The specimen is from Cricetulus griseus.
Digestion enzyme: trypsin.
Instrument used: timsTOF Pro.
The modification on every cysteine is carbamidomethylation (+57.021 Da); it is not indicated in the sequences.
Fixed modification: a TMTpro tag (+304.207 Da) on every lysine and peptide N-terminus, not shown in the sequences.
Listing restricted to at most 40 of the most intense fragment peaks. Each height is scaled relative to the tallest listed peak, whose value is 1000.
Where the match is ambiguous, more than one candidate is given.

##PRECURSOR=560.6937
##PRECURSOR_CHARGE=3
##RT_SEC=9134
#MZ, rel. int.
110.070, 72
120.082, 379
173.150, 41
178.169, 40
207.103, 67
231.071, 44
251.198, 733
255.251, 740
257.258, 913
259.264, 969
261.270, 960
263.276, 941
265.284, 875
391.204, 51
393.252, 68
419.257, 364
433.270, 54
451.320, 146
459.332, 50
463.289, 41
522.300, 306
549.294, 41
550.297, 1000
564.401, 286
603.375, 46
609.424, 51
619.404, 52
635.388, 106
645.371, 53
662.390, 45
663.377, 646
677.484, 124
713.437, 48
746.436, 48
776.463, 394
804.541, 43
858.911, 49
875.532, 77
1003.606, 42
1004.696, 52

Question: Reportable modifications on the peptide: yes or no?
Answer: No, none to report.

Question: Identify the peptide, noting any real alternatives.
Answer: NMILVQILK, probability 0.99

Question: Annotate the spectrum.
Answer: 419.257 = b1; 451.320 = y1; 522.300 = a2; 550.297 = b2; 564.401 = y2; 635.388 = a3; 645.371 = b3-H2O; 663.377 = b3; 677.484 = y3; 776.463 = b4; 875.532 = b5; 1003.606 = b6

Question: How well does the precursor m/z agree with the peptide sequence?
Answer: The theoretical m/z is 560.6961, which gives an error of -4.3 ppm.